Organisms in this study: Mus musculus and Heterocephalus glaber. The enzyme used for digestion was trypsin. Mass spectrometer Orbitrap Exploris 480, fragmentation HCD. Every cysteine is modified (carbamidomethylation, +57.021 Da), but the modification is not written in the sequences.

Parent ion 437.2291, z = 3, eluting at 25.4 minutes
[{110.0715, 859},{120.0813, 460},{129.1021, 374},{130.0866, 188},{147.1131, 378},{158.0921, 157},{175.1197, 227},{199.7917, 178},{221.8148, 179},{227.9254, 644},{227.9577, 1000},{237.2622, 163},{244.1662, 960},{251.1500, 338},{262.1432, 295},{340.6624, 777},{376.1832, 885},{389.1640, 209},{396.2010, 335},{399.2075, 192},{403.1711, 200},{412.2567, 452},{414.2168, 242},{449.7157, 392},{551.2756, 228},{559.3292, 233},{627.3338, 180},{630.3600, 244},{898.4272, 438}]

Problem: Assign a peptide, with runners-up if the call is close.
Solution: HLYHQ(deam)AFPAPK (confidence 99%)

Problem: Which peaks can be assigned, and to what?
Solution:
imm. H: 110.07
imm. F: 120.08
y1-H2O: 129.10
y1-NH3: 130.09
y1: 147.11
y2: 244.17
b2: 251.15
b5^2: 340.66
b6^2: 376.18
b3-H2O: 396.20
y4: 412.26
b3: 414.22
b7^2: 449.72
b4: 551.28
y5: 559.33
y6: 630.36
b7: 898.43

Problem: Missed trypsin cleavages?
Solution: None were missed.

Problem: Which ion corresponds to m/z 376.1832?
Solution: m/z 376.1832, ion b6^2, the first 6 residues (HLYHQA), charge 2+.